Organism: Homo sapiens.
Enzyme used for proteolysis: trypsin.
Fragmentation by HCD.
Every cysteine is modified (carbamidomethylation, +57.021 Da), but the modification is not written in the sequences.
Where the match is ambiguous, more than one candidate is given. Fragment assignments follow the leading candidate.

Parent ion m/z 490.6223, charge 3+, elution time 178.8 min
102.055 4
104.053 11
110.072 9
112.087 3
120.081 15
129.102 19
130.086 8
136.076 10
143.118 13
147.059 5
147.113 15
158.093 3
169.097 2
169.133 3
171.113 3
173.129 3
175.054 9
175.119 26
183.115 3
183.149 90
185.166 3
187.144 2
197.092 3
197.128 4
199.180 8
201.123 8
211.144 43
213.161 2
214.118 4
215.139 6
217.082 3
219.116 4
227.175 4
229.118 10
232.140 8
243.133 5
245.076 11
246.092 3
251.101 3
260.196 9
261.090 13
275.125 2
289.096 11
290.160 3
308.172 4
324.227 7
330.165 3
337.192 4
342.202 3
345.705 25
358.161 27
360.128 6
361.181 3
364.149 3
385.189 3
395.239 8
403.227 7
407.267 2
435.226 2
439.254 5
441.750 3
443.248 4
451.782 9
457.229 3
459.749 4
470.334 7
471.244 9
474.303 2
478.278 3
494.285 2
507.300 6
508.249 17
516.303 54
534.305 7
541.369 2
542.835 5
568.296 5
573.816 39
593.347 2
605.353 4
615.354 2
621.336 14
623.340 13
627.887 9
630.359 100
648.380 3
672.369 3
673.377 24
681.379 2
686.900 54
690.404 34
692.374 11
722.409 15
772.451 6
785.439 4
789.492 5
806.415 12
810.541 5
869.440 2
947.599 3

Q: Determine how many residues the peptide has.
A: The peptide has 12 residues.

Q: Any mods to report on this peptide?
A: Nope.

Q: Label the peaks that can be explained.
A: y1+ +R at 175.119 | y3+ +YR at 494.285 | y4+ +V at 593.347 | y5+ +P at 690.404 | y5++ at 345.705 | y6++ +V at 395.239 | y7++ +I at 451.782 | y8++ +E at 516.303 | y9++ +D at 573.816 | y10++ +L at 630.359 | y11++ +L at 686.900 | b2+ +PL at 211.144 | b3+ +L at 324.227 | b4+ +D at 439.254 | b5+ +E at 568.296 | b6+ +I at 681.379 | y1-NH3+ at 158.093 | y5-NH3+ at 673.377 | y5-NH3++ at 337.192 | y6-NH3+ at 772.451 | y8-H2O++ at 507.300 | a2+ at 183.149 | internal VP-CO at 169.133 | internal IV-CO at 185.166 | internal VP at 197.128 | internal LL-CO at 199.180 | internal LD-CO at 201.123 | internal IV at 213.161 | internal EI-CO at 215.139 | internal DE-CO at 217.082 | internal LL at 227.175 | internal LD at 229.118 | internal EI at 243.133 | internal DE at 245.076 | internal LLD at 342.202 | internal LDE at 358.161 | internal DEIV at 457.229 | internal LLDE at 471.244 | Imm-E at 102.055 | Imm-R-NH3 at 112.087 | Imm-Y at 136.076

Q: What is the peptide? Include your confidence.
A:
* PLLDEIVPVYRR, probability 99%

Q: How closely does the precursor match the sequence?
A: Error in ppm: +3.3 (calculated m/z 490.6207).

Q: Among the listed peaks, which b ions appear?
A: b2, b3, b4, b5 and b6.

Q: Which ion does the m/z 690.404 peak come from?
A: Assignment for m/z 690.404: y5+, i.e. the last 5 residues (PVYRR), charge 1+.

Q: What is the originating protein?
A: Golgi resident protein GCP60 (ACBD3, Q9H3P7), residues 474 to 485.